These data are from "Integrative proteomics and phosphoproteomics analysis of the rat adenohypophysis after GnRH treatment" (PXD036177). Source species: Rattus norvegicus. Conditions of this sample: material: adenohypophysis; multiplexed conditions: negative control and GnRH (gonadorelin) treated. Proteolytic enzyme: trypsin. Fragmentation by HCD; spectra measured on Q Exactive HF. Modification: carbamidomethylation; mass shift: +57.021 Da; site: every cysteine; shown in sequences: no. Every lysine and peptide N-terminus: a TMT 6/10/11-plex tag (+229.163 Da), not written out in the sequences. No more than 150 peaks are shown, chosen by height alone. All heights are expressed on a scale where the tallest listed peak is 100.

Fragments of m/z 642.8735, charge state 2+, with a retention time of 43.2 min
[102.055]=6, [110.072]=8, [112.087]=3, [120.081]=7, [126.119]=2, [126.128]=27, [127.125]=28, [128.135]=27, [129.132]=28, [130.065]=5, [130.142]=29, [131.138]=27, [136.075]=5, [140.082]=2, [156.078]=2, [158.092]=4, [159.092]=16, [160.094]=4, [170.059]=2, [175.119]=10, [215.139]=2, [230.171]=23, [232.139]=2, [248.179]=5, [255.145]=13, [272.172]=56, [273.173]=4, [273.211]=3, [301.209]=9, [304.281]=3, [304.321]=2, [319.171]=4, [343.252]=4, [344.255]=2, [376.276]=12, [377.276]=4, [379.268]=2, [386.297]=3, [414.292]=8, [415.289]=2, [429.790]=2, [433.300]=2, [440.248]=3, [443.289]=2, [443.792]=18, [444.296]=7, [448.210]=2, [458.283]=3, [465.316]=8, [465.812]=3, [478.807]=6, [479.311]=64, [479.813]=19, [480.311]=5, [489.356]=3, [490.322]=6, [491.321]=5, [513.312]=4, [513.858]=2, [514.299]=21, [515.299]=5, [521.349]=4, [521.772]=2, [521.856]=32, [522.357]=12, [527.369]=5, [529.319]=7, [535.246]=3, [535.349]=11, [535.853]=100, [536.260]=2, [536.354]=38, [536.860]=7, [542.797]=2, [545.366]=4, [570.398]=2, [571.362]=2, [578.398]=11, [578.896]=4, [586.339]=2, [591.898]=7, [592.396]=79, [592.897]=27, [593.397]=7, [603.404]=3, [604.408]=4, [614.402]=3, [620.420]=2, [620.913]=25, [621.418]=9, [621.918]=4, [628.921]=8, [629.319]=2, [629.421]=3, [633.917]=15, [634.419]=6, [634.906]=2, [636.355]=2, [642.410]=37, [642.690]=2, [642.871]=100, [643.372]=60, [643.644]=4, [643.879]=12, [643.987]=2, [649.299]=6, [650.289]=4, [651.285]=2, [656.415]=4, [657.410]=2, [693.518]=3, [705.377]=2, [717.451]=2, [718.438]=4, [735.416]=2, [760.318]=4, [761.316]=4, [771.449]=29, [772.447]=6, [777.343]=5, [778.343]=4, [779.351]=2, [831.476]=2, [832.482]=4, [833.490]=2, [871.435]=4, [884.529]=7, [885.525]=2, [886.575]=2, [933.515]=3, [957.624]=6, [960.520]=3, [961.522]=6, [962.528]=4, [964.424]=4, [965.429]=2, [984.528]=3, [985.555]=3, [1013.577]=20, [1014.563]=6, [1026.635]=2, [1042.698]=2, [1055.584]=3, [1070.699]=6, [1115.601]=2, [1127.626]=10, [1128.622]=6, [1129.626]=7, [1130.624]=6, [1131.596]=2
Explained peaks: y1 175.119 | y2 272.172 | y4 514.299 | y5 629.319 | y7 871.435 | y8 984.528 | b1 301.209 | b2 414.292 | b3 527.369 | b4 656.415 | b5 771.449 | b6 884.529 | b7 1013.577 | y1-17 158.092 | y2-17 255.145 | a1 273.211 | a2 386.297 | parent(2+) 642.871 | imm(E) 102.055 | imm(R-17) 112.087 | tag ion 230.171 | reporter 126.119 | reporter 126.128 | reporter 127.125 | reporter 128.135 | reporter 129.132 | reporter 130.142 | reporter 131.138 | y2+i 273.173 | y4+i 515.299 | parent(2+)+i 643.372 | parent(2+)+2i 643.879 | b5+i 772.447 | b6+i 885.525
Possible peptides: {"AIIEDLEPR": "99%"}
Mods: only the fixed ones | Monoisotopic mass: 1283.7288 Da | Mass error: +2.8 ppm | Bonds covered: 8 of 8 | Order not shown by the fragments: none
Apparently also in the isolation window: IFINNEWQNSESGR [z=3] - y2 232.139 | y3 319.171 | b2 490.322 | y5 535.246 | b3 603.404 | b4 717.451